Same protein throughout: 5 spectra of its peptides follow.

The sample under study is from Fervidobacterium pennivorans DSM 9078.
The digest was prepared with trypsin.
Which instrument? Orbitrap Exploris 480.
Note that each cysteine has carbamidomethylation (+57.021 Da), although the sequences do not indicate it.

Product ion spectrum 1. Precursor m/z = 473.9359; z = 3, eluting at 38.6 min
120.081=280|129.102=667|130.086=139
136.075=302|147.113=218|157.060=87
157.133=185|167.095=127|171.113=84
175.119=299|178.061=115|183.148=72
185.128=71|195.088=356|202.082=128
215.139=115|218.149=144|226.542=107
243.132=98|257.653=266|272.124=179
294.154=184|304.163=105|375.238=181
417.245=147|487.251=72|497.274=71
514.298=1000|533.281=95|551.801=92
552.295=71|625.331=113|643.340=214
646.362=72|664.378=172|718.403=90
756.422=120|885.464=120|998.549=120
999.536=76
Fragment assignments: y1+ 175.12, y2+ 304.16, y3+ 417.25, y4+ 514.30, y4++ 257.65, y5+ 643.34, y6+ 756.42, y7+ 885.46, y8+ 998.55, b2+ 195.09, b3+ 294.15, b6+ 664.38, y4-NH3+ 497.27, y5-H2O+ 625.33, b6-H2O+ 646.36, a2+ 167.10, int. IE-CO 215.14, int. IE 243.13
Leading candidate: GHVKIEIEPLER
Est. probability: 99%

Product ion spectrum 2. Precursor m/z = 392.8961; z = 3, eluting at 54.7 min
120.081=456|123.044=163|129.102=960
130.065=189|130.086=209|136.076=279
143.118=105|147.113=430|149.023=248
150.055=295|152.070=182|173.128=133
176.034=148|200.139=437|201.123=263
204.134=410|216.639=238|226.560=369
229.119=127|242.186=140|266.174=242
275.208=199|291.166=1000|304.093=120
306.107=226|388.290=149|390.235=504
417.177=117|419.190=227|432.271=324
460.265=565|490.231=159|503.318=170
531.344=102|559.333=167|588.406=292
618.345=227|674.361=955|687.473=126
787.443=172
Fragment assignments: y1+ 147.11, y2+ 204.13, y3+ 291.17, y4+ 390.24, y5+ 503.32, y6+ 618.35, b4+ 460.27, b5+ 559.33, b6+ 674.36, b7+ 787.44, y1-H2O+ 129.10, y1-NH3+ 130.09, a4+ 432.27, int. DL-CO 201.12, int. DL 229.12, immonium F 120.08
Leading candidate: FRGVVDLVSGK
Est. probability: 99%

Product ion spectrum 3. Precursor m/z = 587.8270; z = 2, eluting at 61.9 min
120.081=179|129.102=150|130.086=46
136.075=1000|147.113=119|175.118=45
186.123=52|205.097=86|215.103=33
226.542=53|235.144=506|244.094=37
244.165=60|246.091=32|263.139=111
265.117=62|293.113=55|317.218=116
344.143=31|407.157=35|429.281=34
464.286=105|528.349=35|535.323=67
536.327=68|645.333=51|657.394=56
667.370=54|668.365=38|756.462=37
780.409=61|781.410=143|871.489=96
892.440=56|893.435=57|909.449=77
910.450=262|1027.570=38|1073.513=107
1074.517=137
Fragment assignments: y1+ 147.11, y2+ 244.17, y4+ 429.28, y5+ 528.35, y6+ 657.39, y7+ 756.46, y8+ 871.49, y10+ 1027.57, b2+ 205.10, y1-H2O+ 129.10, y1-NH3+ 130.09, immonium F 120.08
Leading candidate: FGVDVEVGKPK
Est. probability: 99%

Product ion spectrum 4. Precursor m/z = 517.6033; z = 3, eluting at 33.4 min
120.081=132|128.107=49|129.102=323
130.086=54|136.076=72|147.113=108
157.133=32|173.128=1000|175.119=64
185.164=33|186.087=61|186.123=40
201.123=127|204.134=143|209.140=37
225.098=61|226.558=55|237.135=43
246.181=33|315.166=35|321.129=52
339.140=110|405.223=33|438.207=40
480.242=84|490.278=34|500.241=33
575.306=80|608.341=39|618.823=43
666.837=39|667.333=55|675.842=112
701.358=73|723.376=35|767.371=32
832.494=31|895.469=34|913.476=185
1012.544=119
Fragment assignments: y1+ 147.11, y2+ 204.13, y4+ 480.24, y5+ 608.34, y8+ 913.48, y9+ 1012.54, y10++ 575.31, y11++ 618.82, y12++ 675.84, b2+ 201.12, b3+ 315.17, y1-H2O+ 129.10, y1-NH3+ 130.09, y2-H2O+ 186.12, y8-H2O+ 895.47, y12-H2O++ 666.84, y12-NH3++ 667.33, y13-H2O++ 723.38, a2+ 173.13, int. HV-CO 209.14, int. SH 225.10, int. HV 237.14, int. NSH-H2O 321.13, int. NSH 339.14, int. NSHV 438.21, immonium F 120.08
Leading candidate: SINSHVGTFKFEGK
Est. probability: 99%

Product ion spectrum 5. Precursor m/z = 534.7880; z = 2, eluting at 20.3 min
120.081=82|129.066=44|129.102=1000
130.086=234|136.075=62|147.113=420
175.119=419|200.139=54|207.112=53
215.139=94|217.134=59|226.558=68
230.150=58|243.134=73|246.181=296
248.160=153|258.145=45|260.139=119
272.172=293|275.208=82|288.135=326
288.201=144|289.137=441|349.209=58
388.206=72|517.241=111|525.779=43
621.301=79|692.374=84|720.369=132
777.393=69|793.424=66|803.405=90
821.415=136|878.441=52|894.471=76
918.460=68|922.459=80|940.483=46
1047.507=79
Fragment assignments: y1+ 147.11, y2+ 248.16, y3+ 349.21, b5+ 621.30, b6+ 720.37, b7+ 821.42, b8+ 922.46, y1-H2O+ 129.10, y1-NH3+ 130.09, y2-H2O+ 230.15, b7-H2O+ 803.41, a2+ 207.11, a6+ 692.37, a7+ 793.42, a8+ 894.47, precursor-H2O++ 525.78, immonium Y 136.08
Leading candidate: AYRETVTTK
Est. probability: 99%

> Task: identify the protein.
Elongation factor G (Ferpe_0029, H9U9J8).

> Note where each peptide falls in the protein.
SINSHVGTFKFEGK (51-64), FRGVVDLVSGK (161-171), FGVDVEVGKPK (453-463), AYRETVTTK (465-473), GHVKIEIEPLER (491-502).

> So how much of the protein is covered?
57 of 685 residues covered (8%).